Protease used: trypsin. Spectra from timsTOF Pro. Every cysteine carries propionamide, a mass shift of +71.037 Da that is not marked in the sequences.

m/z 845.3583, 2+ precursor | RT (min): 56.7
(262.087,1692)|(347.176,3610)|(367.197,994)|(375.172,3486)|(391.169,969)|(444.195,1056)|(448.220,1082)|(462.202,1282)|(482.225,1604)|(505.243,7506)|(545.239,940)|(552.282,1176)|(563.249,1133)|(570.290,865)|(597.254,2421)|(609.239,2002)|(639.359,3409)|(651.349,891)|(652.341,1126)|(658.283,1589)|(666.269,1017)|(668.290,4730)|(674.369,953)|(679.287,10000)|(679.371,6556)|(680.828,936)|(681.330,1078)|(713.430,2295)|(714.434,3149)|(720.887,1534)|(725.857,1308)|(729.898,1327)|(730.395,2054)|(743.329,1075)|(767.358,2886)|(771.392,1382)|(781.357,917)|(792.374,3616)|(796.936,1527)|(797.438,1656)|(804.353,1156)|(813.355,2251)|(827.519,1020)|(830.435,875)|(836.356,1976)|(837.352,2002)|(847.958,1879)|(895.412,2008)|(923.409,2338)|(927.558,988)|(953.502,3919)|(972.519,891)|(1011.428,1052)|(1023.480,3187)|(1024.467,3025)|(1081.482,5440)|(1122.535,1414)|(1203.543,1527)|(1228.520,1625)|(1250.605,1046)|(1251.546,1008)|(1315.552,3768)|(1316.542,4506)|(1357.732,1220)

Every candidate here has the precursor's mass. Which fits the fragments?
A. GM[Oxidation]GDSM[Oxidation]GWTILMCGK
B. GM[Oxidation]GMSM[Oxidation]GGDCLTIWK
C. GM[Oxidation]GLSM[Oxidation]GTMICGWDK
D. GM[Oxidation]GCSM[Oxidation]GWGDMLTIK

It is C, GM[Oxidation]GLSM[Oxidation]GTMICGWDK.

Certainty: 99%
Annotation: 262.087 is b(3), 347.176 is a(4), 375.172 is b(4), 444.195 is b(5)-H2O, 448.220 is y(3), 462.202 is b(5), 505.243 is y(4), 545.239 is b(6)-CH4SO, 609.239 is b(6), 658.283 is y(11)^2, 666.269 is b(7), 679.287 is y(5), 743.329 is y(13)^2, 792.374 is y(6), 836.356 is precursor-H2O^2, 923.409 is y(7), 1011.428 is b(10), 1024.467 is y(8), 1081.482 is y(9), 1228.520 is y(10), 1251.546 is y(11)-CH4SO, 1315.552 is y(11)